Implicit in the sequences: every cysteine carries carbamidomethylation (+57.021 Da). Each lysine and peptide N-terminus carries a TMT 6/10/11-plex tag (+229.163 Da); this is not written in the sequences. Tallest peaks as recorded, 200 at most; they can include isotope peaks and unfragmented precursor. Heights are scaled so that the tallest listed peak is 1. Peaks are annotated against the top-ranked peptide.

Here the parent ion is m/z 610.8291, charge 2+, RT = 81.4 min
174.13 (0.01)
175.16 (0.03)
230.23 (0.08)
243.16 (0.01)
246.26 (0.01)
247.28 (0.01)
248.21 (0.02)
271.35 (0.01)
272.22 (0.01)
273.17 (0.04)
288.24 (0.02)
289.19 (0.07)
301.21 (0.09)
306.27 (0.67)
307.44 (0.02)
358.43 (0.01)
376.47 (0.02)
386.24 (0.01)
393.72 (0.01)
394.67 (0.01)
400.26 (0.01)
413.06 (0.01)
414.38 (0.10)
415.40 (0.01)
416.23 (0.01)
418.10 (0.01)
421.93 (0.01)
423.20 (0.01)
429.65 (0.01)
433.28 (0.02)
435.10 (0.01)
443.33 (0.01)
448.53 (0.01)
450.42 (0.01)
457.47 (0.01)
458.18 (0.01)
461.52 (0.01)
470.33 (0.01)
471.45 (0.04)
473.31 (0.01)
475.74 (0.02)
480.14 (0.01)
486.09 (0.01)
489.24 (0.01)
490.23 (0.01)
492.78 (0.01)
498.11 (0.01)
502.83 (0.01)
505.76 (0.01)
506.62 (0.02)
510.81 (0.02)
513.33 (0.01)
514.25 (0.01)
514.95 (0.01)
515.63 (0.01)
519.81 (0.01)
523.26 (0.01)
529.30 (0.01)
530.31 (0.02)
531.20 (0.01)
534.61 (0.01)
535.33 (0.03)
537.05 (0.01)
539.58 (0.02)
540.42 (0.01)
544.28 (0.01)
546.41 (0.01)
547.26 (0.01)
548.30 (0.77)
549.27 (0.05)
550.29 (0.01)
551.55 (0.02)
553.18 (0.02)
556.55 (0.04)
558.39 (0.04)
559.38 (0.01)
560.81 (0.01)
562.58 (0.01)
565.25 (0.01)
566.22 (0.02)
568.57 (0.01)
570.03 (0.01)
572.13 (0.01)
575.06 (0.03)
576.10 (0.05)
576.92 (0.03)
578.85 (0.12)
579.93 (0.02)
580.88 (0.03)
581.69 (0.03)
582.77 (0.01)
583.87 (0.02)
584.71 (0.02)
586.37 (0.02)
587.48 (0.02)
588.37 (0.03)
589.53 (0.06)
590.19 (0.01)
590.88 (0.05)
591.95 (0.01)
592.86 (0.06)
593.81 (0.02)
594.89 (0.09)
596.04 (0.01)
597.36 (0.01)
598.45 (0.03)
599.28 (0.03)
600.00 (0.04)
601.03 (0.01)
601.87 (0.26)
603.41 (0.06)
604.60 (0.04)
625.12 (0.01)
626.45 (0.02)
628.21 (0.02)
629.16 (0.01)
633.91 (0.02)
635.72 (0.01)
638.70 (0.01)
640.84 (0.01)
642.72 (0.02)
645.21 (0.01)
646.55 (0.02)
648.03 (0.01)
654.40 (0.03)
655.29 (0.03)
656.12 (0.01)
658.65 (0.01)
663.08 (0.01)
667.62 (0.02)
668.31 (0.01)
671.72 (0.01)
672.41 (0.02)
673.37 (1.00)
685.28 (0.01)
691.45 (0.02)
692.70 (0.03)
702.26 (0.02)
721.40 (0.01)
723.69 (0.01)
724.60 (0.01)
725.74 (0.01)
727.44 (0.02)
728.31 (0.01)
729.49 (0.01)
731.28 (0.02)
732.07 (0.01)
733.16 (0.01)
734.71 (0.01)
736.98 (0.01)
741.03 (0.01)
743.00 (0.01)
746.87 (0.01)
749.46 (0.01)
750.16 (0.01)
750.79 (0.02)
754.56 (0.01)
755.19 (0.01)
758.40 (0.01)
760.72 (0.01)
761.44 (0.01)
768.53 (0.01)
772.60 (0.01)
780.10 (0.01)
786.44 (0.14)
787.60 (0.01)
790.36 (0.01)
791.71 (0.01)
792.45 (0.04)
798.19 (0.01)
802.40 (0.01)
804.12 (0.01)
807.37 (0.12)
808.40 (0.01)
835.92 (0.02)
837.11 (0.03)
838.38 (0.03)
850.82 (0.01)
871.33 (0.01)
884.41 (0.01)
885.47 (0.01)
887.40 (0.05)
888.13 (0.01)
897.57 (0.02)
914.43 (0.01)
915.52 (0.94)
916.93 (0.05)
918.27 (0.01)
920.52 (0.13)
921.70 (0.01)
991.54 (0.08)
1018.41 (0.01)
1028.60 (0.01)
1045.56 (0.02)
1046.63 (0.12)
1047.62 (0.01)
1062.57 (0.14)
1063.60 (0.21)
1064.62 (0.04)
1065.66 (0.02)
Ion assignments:
175.16 y1
273.17 a1
289.19 y2-NH3
301.21 b1
306.27 y2
414.38 b2
415.40 b2 isotope
471.45 b3
548.30 y4
549.27 y4 isotope
558.39 b4
559.38 b4 isotope
601.87 precursor-H2O²⁺
673.37 b5
786.44 b6
787.60 b6 isotope
807.37 y7
808.40 y7 isotope
915.52 b7
920.52 y8
921.70 y8 isotope
1046.63 b8
1047.62 b8 isotope
Best candidate: ALGSDLQ(+0.98)MR (99%)
Monoisotopic mass: 1219.6434 Da
Precursor mass error: +0.2 ppm
Bond coverage: 8 of 8
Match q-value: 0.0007
From protein: Serine hydroxymethyltransferase (PAPYR_1430, M4QUY1)
Position in protein: 335-343
Protein's organism: Paratrimastix pyriformis
Neutral mass: 1219.644 Da
Order not fixed by the main ion series: none

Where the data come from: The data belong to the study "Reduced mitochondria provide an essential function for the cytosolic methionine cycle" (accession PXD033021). Organism: Paratrimastix pyriformis. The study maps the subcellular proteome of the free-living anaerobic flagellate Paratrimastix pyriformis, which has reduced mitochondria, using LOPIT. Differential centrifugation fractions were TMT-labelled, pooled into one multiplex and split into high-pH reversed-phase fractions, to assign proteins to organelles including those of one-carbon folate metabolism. The sample: material: cells; tmt channels: differential centrifugation subcellular fractions (LOPIT). The peptides come from proteins digested with trypsin. Acquisition: CID on Orbitrap Fusion. Expect fragment mass errors of up to 0.5 m/z.